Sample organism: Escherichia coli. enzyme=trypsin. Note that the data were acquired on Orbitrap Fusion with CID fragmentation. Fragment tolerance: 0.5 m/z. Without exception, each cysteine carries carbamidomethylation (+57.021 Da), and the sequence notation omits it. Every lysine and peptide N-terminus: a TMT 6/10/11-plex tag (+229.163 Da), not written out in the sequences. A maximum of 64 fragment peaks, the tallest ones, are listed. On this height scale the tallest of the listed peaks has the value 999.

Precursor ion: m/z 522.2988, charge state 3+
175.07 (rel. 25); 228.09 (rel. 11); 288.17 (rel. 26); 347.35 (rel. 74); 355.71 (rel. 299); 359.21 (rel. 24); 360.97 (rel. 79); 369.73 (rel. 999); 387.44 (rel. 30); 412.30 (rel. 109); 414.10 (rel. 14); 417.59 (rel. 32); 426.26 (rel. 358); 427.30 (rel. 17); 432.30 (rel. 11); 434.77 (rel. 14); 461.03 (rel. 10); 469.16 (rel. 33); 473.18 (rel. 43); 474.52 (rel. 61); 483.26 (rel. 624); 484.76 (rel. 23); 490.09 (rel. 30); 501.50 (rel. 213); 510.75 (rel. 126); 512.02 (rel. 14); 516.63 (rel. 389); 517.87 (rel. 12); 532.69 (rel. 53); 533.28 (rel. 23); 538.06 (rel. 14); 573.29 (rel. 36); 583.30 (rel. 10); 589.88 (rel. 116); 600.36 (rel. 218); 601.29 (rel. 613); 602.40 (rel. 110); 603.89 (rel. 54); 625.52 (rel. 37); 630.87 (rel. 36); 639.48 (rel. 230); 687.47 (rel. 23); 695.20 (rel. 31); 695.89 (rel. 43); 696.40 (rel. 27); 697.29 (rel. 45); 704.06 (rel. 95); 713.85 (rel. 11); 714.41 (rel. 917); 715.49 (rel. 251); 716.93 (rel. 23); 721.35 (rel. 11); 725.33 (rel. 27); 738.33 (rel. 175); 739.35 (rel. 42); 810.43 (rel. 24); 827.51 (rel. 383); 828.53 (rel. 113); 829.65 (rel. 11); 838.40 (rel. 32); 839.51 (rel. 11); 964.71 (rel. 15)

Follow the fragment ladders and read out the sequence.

Neutral precursor mass: 1563.875 Da, from m/z 522.2988 at charge 3+.

y series | from C-terminus | start H2O + H+ (19.018):
y1 175.07: +156.05 = R
y2 288.17: +113.10 = L/I
y ion 600.36: +312.19 = maybe R + R
y ion 714.41: +114.05 = N
y ion 827.51: +113.10 = L/I
Step from the final y ion to the whole peptide (MH+): 737.37 = an unassigned stretch

For the b series, read from the N-terminus and start from a proton (1.007):
b1 359.21: +358.20 = E with the terminal +229.16
b ion 473.18: +113.97 = maybe N, or G + G
b ion 601.29: +128.11 = Q
b ion 738.33: +137.04 = H

The steps fix E{113.97}QHLN{312.19}LR, where a mass stands for residues that they leave open. L = Leu or Ile.

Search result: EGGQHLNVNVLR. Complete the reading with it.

Gap 113.97 -> GG (114.043)
Gap 312.19 -> VNV (312.180)
Total: 1563.868 Da calculated, 1563.875 Da from the precursor.

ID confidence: 99%
Marked peaks: y1 = 175.07, y2 = 288.17, y5 = 600.36, y6 = 714.41, y7 = 827.51, y11^2+ = 603.89, b1 = 359.21, b3 = 473.18, b4 = 601.29, b5 = 738.33, b5^2+ = 369.73, b6^2+ = 426.26, b8^2+ = 532.69, b9^2+ = 589.88, b10^2+ = 639.48, b11^2+ = 695.89, y7-17 = 810.43, a4 = 573.29, parent-18^3+ = 516.63, b4 isotope = 602.40, y6 isotope = 715.49, b5 isotope = 739.35, y7 isotope = 828.53